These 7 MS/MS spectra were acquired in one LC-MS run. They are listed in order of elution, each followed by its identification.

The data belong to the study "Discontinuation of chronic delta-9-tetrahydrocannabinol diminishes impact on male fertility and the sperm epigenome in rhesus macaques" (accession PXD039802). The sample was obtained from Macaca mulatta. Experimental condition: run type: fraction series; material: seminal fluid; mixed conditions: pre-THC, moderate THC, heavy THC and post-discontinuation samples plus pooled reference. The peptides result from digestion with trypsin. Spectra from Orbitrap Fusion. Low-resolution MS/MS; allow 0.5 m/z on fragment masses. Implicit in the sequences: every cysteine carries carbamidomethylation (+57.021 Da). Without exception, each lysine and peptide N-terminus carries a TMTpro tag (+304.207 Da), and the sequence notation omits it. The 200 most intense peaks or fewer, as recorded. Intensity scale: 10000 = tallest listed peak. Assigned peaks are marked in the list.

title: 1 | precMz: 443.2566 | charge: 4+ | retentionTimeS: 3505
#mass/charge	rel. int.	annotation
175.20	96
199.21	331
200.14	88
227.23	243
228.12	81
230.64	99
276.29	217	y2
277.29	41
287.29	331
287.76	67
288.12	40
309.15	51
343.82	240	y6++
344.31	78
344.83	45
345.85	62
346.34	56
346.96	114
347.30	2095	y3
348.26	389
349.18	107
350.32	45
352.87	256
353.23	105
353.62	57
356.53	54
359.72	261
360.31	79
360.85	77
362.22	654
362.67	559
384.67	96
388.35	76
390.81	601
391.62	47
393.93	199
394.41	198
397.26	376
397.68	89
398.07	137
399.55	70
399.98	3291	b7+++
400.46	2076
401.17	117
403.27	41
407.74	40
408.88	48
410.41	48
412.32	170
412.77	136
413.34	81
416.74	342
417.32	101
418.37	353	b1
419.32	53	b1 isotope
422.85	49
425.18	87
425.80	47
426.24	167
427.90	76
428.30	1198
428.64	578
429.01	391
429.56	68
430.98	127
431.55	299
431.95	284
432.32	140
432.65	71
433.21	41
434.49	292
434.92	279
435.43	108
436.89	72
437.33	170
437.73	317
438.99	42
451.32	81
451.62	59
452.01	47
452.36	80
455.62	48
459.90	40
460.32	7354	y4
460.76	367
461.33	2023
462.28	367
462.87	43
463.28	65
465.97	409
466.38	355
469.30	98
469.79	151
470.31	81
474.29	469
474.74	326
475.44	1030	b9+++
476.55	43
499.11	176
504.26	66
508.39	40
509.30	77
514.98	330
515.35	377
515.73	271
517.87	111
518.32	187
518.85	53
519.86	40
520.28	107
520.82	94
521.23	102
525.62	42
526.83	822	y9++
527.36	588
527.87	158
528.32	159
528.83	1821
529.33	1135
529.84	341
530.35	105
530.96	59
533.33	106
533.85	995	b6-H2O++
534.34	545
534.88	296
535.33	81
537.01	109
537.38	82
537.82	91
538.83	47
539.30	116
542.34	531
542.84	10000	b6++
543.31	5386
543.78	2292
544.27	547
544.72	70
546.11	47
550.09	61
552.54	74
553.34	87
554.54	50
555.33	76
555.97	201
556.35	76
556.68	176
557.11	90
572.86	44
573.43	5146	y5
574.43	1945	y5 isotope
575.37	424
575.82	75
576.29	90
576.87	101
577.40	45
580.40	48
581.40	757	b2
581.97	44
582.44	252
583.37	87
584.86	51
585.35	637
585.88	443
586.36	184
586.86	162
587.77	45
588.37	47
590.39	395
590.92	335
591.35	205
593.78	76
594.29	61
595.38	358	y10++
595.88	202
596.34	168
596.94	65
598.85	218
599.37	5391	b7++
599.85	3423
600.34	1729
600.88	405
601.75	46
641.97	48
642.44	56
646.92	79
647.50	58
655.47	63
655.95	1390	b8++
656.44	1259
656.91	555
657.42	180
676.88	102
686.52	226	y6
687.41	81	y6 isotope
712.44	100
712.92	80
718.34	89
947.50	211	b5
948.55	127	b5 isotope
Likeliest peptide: LYHNDHILIATR
Est. probability: 99%
Chemical formula: C74[13C]7H129N21[15N]2O21
Calculated mass: 1768.9909 Da
Intensity explained: 46%
Measured neutral mass: 1768.997 Da
Order not fixed by the main ion series: N4-D5, T11-R12

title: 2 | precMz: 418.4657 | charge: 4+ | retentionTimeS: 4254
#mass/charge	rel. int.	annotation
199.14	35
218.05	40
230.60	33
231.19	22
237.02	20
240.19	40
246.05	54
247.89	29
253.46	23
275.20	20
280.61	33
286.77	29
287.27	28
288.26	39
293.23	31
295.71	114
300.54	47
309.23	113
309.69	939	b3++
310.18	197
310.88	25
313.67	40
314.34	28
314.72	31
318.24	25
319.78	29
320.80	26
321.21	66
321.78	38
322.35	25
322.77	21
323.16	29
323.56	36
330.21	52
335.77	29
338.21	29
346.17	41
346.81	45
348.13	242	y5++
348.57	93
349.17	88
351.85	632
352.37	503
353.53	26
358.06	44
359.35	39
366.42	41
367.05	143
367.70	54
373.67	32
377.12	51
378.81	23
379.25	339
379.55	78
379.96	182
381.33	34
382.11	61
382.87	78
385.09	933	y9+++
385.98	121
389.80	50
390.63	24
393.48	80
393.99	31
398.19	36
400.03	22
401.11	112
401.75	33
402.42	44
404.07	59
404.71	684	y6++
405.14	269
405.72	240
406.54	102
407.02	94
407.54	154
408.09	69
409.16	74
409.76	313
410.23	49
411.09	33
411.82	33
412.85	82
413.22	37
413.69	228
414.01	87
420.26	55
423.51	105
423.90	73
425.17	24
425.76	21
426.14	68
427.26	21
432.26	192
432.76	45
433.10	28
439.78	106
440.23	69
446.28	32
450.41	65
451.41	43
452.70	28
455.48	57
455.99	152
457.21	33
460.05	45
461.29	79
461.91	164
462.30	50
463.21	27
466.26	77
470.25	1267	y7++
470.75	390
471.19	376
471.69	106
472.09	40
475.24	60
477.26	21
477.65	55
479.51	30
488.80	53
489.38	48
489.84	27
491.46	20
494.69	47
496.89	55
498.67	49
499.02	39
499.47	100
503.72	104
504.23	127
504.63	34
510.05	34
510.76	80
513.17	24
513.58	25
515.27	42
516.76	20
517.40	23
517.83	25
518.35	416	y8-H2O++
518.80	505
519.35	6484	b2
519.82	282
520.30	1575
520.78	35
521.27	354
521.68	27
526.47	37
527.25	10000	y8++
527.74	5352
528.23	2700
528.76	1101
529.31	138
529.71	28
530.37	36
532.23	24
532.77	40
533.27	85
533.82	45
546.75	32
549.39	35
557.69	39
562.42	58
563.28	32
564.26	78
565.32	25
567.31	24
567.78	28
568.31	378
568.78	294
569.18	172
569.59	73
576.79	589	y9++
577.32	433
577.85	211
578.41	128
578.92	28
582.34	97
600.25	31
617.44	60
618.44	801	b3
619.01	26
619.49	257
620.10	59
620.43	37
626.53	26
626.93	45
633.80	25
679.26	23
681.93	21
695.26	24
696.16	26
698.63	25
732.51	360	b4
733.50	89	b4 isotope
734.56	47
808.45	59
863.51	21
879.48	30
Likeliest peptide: DVVNMLMHHDR
Est. probability: 85%
Chemical formula: C64[13C]7H116N20[15N]2O20S2
Calculated mass: 1669.8353 Da
Intensity explained: 47%
Measured neutral mass: 1669.834 Da
Order not fixed by the main ion series: D1-V2, M7-R11

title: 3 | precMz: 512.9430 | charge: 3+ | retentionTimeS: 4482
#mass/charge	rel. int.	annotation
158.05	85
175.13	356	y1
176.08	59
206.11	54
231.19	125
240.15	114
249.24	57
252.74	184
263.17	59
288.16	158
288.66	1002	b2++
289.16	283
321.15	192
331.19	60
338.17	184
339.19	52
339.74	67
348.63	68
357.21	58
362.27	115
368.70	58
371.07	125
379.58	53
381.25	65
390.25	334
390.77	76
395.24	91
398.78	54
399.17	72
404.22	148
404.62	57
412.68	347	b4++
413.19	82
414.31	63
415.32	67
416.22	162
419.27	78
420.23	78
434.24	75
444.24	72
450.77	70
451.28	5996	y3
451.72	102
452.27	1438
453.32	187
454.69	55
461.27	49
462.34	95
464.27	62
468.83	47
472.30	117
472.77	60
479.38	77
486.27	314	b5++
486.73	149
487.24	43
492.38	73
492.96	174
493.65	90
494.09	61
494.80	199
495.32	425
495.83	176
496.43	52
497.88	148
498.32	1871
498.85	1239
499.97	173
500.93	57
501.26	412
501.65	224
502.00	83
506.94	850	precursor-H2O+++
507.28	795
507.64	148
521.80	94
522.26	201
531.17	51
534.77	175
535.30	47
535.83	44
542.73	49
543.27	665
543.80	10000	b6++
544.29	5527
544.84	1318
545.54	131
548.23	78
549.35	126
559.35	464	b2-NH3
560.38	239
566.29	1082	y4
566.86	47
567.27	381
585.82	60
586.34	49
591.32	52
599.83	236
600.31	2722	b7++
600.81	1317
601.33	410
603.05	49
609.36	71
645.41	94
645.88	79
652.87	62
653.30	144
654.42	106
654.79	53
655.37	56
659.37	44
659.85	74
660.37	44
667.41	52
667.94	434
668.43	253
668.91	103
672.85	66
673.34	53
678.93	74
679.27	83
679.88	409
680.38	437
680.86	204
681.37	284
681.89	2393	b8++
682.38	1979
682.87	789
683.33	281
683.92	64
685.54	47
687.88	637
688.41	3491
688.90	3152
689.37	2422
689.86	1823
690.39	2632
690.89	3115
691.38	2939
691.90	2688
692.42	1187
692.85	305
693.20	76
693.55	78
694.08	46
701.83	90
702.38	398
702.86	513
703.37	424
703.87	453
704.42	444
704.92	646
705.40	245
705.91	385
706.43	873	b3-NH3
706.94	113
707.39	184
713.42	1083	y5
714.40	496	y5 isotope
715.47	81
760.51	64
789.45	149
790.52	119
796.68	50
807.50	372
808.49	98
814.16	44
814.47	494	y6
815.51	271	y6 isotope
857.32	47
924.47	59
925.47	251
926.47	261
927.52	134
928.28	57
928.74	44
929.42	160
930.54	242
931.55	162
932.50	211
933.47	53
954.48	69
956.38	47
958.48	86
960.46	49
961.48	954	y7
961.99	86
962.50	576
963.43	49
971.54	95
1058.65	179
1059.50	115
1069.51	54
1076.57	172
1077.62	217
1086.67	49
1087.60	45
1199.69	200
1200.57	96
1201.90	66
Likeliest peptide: RDFTFDLYR
Est. probability: 99%
Chemical formula: C65[13C]7H106N16[15N]2O19
Calculated mass: 1535.8057 Da
Intensity explained: 32%
Measured neutral mass: 1535.807 Da
Order not fixed by the main ion series: R1-D2

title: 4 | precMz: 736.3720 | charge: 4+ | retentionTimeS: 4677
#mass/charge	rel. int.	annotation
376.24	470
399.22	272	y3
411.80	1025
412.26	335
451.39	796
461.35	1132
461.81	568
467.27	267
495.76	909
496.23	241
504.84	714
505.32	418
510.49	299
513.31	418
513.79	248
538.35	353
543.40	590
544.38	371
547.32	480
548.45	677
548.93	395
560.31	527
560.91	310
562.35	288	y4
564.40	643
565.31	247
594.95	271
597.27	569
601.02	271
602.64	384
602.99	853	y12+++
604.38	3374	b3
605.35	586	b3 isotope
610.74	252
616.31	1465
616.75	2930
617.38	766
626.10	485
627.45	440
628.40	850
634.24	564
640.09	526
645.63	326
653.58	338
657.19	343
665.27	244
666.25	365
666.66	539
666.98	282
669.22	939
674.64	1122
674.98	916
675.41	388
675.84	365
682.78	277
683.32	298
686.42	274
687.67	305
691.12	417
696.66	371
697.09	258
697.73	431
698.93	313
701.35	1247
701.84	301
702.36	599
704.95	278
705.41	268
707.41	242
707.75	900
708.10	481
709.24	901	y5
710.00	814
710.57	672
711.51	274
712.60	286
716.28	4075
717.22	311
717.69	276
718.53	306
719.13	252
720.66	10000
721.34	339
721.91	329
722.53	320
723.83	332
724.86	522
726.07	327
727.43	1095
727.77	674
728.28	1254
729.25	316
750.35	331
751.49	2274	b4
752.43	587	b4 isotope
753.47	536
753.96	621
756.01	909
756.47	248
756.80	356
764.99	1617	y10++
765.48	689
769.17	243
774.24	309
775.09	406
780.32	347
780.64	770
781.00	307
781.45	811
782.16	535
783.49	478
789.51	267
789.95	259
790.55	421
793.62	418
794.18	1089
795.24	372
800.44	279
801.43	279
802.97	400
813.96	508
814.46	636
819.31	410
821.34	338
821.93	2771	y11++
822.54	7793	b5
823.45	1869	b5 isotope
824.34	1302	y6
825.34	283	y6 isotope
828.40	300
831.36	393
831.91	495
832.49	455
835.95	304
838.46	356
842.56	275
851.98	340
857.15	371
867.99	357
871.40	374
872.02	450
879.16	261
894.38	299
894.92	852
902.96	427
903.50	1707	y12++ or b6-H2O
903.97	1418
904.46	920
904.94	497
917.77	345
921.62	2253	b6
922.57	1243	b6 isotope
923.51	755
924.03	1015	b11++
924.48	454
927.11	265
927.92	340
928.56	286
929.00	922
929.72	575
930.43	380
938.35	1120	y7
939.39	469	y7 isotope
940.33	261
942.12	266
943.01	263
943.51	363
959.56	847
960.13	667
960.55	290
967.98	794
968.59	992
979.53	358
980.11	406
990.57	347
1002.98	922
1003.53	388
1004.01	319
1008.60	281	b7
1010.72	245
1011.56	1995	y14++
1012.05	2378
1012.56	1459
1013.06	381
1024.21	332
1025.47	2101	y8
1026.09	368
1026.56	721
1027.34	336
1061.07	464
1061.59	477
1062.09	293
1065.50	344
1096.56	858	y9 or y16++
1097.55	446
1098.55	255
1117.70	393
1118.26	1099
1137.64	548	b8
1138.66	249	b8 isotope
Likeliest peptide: ALDFAVSEYNKASNDM[+15.9949]YHSR
Est. probability: 99%
Chemical formula: C116[13C]14H198N30[15N]4O41S
Calculated mass: 2941.4526 Da
Intensity explained: 27%
From protein: Cystatin-C (CST3, O19092)
Residues: 52-71
Species: Macaca mulatta
Measured neutral mass: 2941.459 Da
Order not fixed by the main ion series: A1-D3, H18-R20

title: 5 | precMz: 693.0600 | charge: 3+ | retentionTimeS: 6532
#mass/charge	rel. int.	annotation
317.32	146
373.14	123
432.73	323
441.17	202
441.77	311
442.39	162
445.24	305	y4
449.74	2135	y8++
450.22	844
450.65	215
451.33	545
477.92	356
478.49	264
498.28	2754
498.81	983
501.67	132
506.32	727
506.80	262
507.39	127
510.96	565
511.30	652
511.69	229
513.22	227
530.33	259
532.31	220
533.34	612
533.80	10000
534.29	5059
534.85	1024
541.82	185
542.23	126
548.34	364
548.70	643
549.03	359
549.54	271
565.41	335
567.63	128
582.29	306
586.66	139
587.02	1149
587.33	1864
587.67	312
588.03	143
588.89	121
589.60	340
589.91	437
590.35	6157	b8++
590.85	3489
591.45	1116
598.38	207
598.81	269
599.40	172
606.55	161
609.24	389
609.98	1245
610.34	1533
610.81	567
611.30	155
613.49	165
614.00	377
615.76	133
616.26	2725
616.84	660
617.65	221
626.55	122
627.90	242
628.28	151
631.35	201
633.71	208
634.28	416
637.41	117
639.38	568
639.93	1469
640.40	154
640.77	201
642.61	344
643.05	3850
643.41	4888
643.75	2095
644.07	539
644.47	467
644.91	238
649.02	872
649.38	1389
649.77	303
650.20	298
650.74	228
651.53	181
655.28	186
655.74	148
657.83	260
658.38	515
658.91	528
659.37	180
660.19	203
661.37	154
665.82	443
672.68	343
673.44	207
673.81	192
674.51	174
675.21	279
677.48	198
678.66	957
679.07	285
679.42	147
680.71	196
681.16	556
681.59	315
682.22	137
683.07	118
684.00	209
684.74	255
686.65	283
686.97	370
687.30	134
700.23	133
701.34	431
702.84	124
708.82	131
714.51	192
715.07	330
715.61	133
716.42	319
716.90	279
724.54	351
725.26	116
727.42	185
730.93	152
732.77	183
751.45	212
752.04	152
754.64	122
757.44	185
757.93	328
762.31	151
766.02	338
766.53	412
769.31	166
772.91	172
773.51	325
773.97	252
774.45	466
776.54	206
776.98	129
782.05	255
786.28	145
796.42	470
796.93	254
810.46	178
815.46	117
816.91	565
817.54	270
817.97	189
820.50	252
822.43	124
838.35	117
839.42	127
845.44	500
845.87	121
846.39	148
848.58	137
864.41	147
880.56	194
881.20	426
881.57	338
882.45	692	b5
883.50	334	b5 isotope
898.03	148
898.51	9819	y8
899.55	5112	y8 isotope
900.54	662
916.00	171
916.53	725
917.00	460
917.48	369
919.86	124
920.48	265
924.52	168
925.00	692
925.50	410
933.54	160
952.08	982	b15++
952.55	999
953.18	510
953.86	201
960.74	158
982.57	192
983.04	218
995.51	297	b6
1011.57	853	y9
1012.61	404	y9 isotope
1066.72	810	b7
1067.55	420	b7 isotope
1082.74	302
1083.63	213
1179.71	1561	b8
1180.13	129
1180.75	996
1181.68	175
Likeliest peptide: VYDSLLALPQDLQAAR
Est. probability: 90%
Chemical formula: C87[13C]7H154N22[15N]2O28
Calculated mass: 2076.1540 Da
Intensity explained: 24%
Measured neutral mass: 2076.158 Da
Order not fixed by the main ion series: V1-L5, P9-L12, Q13-A15

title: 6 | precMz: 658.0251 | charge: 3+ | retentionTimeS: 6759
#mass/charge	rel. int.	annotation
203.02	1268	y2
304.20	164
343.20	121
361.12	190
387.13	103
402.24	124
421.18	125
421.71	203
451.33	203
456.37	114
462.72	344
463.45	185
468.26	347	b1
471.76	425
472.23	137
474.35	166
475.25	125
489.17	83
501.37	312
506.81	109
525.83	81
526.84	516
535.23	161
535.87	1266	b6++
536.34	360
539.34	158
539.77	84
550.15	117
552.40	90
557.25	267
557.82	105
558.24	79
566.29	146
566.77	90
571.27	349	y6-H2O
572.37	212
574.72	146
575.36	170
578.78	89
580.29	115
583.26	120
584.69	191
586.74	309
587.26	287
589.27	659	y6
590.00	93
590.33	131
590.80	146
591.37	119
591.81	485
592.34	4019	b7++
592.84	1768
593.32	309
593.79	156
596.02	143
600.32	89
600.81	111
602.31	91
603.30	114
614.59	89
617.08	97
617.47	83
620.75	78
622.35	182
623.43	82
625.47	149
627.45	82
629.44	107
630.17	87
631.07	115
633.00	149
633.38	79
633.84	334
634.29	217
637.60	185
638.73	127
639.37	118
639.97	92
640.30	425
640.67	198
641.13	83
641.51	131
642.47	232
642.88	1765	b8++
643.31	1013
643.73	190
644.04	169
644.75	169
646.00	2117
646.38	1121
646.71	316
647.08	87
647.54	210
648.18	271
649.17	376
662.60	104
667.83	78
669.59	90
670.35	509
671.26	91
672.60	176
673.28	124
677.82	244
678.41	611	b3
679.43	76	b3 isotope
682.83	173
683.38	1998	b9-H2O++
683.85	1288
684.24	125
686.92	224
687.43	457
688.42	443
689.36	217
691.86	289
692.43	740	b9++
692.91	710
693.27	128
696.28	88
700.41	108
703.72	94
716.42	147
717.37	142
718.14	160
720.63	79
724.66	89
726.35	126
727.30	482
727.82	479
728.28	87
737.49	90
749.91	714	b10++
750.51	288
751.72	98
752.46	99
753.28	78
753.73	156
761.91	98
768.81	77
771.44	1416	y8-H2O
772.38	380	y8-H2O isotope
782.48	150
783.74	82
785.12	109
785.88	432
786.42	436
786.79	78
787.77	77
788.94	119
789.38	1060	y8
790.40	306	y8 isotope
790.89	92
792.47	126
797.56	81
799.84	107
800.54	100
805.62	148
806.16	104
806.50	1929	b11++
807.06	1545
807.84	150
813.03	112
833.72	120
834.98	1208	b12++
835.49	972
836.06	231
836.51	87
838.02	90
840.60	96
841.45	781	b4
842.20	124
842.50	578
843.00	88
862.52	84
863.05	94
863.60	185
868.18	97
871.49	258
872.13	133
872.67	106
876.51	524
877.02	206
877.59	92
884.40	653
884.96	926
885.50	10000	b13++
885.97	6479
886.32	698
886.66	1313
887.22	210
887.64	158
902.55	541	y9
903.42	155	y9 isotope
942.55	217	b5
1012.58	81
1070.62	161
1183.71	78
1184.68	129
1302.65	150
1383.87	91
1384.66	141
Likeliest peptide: YPLYTQITVDIGTPS
Est. probability: 90%
Chemical formula: C85[13C]7H143N17[15N]2O28
Calculated mass: 1971.0525 Da
Intensity explained: 40%
Measured neutral mass: 1971.053 Da
Order not fixed by the main ion series: P2-L3, P14-S15

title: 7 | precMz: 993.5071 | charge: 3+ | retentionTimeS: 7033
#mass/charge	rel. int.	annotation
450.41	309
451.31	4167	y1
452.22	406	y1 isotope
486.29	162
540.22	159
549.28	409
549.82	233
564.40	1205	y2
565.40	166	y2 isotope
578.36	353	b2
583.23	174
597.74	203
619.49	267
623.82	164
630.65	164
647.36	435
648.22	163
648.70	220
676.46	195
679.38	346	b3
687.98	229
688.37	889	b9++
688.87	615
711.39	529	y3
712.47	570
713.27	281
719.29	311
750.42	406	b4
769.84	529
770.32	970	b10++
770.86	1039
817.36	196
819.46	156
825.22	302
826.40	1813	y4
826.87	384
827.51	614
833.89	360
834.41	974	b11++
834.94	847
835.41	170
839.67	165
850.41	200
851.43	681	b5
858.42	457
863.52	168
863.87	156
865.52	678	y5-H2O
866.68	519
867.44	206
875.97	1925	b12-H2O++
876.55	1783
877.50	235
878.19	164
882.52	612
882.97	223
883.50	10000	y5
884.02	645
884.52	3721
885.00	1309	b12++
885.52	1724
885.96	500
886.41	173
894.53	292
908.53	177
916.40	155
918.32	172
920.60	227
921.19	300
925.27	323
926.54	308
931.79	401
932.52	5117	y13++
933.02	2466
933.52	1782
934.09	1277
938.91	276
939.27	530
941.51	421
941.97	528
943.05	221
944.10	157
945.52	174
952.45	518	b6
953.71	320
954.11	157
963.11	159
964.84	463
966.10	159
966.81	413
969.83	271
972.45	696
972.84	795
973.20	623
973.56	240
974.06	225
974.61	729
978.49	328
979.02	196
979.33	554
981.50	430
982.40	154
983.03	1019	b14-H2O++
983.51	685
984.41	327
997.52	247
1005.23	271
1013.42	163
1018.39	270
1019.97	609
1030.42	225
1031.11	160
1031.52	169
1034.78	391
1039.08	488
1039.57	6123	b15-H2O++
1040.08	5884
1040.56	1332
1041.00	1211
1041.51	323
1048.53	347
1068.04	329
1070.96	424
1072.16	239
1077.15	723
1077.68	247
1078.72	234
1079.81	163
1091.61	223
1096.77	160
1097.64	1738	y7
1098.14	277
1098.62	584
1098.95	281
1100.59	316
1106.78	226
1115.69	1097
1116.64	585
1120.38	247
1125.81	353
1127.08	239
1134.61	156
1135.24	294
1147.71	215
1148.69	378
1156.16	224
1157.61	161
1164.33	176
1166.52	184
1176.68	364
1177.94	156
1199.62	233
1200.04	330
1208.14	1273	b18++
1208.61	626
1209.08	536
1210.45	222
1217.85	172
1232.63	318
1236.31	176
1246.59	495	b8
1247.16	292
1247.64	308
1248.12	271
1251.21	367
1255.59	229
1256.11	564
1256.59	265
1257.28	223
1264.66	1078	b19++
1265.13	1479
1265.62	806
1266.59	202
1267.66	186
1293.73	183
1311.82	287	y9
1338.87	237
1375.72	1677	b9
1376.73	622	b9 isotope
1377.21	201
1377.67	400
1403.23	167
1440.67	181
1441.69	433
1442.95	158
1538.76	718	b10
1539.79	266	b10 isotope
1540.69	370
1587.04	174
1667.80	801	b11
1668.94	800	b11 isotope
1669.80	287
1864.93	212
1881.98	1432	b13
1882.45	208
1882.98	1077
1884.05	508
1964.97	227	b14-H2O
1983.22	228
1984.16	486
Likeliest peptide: SWTATTYMEYETLTLGDM[+15.9949]IK
Est. probability: 99%
Chemical formula: C121[13C]14H210N24[15N]4O42S2
Calculated mass: 2977.4950 Da
Intensity explained: 41%
Measured neutral mass: 2977.499 Da
Order not fixed by the main ion series: S1-W2, T14-L15